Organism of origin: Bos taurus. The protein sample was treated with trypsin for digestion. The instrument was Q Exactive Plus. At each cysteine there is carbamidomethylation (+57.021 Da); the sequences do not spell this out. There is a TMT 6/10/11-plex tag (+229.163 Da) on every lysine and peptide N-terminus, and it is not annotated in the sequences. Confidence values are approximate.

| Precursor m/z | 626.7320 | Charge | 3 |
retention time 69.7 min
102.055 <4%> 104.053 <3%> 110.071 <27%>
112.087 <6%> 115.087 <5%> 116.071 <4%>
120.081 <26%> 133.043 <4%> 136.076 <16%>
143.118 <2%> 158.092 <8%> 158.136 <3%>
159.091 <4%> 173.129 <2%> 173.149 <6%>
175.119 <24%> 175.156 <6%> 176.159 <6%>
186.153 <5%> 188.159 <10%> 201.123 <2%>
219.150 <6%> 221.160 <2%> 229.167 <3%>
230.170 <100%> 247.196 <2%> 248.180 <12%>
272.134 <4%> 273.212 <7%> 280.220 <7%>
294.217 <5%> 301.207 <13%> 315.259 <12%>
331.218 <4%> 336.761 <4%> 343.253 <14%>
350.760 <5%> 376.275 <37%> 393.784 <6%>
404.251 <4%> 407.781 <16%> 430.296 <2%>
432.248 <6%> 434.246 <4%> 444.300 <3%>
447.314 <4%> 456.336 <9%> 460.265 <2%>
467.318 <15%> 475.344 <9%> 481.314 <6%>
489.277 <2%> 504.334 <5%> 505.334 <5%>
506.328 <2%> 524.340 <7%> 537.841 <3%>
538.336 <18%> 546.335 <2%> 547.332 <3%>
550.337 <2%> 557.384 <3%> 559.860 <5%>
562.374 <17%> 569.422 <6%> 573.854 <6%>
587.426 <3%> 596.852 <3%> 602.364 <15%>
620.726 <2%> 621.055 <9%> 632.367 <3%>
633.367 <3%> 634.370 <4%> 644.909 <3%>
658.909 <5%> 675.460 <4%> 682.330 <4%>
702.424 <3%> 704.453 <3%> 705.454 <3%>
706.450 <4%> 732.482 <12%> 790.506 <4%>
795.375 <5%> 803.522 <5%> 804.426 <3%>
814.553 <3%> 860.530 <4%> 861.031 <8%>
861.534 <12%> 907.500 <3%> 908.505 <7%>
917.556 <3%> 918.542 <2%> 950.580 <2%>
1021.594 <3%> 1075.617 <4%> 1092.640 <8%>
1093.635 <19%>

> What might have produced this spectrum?
KLNFNAGLSVK
Posterior probability: 99%

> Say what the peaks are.
whole tag (230.170) | y1+ (376.275) | immonium F (120.081) | b5++ (538.336) | y3+ (562.374) | b3++ (407.781) | b7++ (602.364) | y5+ (732.482) | p-NH3+++ (621.055) | y2+ (475.344) | b6++ (573.854) | b4++ (481.314) | y6+ (803.522) | b8++ (658.909) | b2++ (350.760) | b1++ (294.217) | y4+ (675.460) | b9++ (702.424) | b1+ (587.426) | b3+ (814.553) | y7+ (917.556) | p-H2O+++ (620.726)